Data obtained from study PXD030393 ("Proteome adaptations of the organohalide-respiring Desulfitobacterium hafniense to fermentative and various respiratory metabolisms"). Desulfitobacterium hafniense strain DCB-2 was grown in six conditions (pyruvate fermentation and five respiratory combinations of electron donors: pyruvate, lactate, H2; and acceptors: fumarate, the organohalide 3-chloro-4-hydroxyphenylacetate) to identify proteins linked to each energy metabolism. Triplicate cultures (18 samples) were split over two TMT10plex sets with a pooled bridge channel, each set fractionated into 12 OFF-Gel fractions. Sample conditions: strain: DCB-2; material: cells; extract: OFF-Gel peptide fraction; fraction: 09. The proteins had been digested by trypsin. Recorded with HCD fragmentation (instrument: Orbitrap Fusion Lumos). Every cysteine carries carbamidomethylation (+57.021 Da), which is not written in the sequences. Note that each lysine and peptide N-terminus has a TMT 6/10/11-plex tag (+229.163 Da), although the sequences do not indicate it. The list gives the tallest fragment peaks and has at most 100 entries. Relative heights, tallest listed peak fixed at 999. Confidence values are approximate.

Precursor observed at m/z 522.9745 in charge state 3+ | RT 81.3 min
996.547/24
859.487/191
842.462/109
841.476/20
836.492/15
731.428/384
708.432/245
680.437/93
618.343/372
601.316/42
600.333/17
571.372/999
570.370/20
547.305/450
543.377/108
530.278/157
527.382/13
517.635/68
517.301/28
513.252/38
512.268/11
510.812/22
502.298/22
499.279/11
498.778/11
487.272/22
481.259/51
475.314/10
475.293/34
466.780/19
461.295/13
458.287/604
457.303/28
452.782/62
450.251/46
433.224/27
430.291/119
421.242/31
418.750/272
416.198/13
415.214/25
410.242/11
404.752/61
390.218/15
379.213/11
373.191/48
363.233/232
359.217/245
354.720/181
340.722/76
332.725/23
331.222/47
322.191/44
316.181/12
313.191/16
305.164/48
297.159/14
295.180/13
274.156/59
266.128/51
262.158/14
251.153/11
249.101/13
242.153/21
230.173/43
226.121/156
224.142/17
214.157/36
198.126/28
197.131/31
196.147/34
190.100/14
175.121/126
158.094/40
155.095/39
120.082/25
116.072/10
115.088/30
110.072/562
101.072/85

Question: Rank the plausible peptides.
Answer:
* EVLHQLAPQFR (prob. 99%)

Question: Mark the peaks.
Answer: 101.072 -> immonium Q; 110.072 -> immonium H; 120.082 -> immonium F; 158.094 -> y1-NH3; 175.121 -> y1; 198.126 -> int. PQ-CO; 214.157 -> int. QL-CO; 226.121 -> int. PQ; 230.173 -> cleaved tag; 242.153 -> int. QL; 251.153 -> int. LH; 266.128 -> int. HQ; 274.156 -> y4++; 297.159 -> int. APQ; 305.164 -> y2-NH3; 313.191 -> int. QLA; 322.191 -> y2; 331.222 -> a1; 354.720 -> b4++; 359.217 -> b1; 373.191 -> int. PQF; 379.213 -> int. LHQ; 410.242 -> int. QLAP; 418.750 -> b5++; 430.291 -> a2; 433.224 -> y3-NH3; 450.251 -> y3; 458.287 -> b2; 466.780 -> b6-NH3++; 475.293 -> b6++; 498.778 -> y8++; 499.279 -> y8++ isotope; 502.298 -> b7-NH3++; 510.812 -> b7++; 517.301 -> parent-NH3+++; 530.278 -> y4-NH3; 543.377 -> a3; 547.305 -> y4; 571.372 -> b3; 601.316 -> y5-NH3; 618.343 -> y5; 680.437 -> a4; 708.432 -> b4; 731.428 -> y6; 836.492 -> b5; 842.462 -> y7-NH3; 859.487 -> y7; 996.547 -> y8

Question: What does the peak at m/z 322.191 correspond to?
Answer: Peak at m/z 322.191, assigned y2: the last 2 residues (FR), charge 1+.

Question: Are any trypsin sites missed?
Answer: No missed cleavages.

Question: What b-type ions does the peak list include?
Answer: b1, b2, b3, b4, b5, b6 and b7.